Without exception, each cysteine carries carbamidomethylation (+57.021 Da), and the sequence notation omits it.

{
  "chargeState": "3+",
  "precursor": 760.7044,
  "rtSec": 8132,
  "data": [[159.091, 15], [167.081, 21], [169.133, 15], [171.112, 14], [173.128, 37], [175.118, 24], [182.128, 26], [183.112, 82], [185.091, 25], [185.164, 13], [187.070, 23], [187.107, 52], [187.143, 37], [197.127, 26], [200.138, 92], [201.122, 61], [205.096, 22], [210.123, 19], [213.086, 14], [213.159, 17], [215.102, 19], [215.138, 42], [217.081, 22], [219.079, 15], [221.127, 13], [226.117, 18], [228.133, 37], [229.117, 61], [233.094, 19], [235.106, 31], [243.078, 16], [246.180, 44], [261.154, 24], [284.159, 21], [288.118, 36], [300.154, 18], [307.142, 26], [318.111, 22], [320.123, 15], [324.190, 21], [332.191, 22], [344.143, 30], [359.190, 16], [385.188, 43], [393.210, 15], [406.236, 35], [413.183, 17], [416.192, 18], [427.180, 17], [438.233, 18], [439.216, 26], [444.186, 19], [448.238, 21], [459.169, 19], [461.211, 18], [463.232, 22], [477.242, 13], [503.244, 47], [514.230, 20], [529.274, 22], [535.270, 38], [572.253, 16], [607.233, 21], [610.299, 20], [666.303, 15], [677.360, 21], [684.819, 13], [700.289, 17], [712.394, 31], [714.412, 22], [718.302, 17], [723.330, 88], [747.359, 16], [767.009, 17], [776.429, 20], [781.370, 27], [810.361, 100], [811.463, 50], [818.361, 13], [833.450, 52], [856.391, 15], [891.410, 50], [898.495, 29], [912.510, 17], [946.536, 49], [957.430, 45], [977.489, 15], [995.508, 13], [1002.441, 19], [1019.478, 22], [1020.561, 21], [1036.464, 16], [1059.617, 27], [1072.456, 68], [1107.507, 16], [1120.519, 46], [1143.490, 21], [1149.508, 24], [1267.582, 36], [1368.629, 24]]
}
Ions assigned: 261.154 [y2], 332.191 [y3], 463.232 [y4], 610.299 [y5], 747.359 [y6], 891.410 [y8], 1019.478 [y9], 1120.519 [y10], 1267.582 [y11], 1368.629 [y12], 684.819 [y12++], 856.391 [y15++], 228.133 [b2], 1002.441 [y9-NH3], 210.123 [b2-H2O], 324.190 [b3-NH3], 438.233 [b4-H2O], 439.216 [b4-NH3], 781.370 [b7-H2O], 995.508 [b9-H2O], 200.138 [a2], 344.143 [internal-DLD], 459.169 [internal-DLDD]
Assignment: QVLDLDDLTFTQGSHFMANK [0.99]
Modified residues: none
Calculated mass: 2279.0892 Da
Cleavages seen: 12 of 19
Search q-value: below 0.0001
Species: Sparus aurata
Precursor neutral mass: 2279.091 Da
Residues the ladder does not order: Q1-V2, L3-L5, D6-L8, G13-S14, N19-K20

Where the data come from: Organism of origin: Sparus aurata. Recorded for this sample: material: skin mucus; treatment: hypoxia. Digest: trypsin. Analysis was carried out on Q Exactive.